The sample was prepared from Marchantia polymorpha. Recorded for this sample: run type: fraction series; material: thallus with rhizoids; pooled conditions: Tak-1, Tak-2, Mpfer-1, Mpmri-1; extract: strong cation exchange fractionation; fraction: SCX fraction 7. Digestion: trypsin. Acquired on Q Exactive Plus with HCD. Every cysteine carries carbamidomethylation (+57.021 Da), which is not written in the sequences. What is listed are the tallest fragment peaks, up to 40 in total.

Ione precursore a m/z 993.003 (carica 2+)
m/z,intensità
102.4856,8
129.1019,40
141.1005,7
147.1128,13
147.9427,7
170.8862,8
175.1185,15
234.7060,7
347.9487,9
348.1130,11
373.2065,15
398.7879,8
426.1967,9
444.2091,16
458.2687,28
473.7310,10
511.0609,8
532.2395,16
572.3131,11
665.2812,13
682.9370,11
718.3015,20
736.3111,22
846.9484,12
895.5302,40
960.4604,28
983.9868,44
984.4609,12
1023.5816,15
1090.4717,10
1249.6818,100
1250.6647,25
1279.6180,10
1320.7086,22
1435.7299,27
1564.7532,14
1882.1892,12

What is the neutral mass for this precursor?
1983.991 Da, found by subtracting 1.00728 from the m/z and multiplying the difference by 2.

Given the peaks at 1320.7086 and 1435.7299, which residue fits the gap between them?
The interval measures 115.0213 and matches aspartate (D), residue mass 115.0269.

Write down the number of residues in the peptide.
Residues: 18.

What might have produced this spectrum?
EYKEDAPEGAPLLNPSVR (very strong)

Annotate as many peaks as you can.
175.1185 → y1
444.2091 → int(KEDA)
458.2687 → y4
532.2395 → b4-18
572.3131 → y5
665.2812 → b5
718.3015 → b6-18
736.3111 → b6
846.9484 → y16(2+)
895.5302 → y8
983.9868 → precursor-18(2+)
1023.5816 → y10
1090.4717 → b10
1249.6818 → y12
1320.7086 → y13
1435.7299 → y14

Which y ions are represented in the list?
y1, y4, y5, y8, y10, y12, y13, y14 and y16.